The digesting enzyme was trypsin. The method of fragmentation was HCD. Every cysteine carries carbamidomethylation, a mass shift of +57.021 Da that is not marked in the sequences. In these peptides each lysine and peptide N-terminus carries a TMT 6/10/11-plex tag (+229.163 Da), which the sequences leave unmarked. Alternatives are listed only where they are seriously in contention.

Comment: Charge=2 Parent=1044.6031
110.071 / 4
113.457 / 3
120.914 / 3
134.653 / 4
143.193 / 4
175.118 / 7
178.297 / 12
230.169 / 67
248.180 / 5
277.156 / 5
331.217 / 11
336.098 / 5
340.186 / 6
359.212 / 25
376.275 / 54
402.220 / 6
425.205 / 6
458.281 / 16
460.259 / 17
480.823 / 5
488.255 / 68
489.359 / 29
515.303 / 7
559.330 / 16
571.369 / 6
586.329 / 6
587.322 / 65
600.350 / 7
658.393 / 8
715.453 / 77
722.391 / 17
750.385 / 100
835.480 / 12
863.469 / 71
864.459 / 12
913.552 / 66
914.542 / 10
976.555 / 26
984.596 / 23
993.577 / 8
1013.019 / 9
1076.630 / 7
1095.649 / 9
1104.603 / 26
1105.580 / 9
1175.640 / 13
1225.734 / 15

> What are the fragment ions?
376.275 y_1+, 489.359 y_2+, 715.453 y_4+, 913.552 y_6+, 984.596 y_7+, 1225.734 y_9+, 359.212 b_1+, 488.255 b_2+, 587.322 b_3+, 750.385 b_4+, 863.469 b_5+, 976.555 b_6+, 1104.603 b_7+, 1175.640 b_8+, 331.217 a_1+, 460.259 a_2+, 559.330 a_3+, 722.391 a_4+, 835.480 a_5+, 277.156 internal YI, 340.186 internal PEI, 425.205 internal PTPE, 230.169 intact tag

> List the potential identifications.
- EEVYIIQAPTPEIK	very high, 99%

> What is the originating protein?
Guanine nucleotide exchange factor DBS (Mcf2l, Q64096, Mus musculus), residues 921 to 934.

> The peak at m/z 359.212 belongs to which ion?
Peak m/z 359.212 -> b_1+: the first residue (E), charge 1+.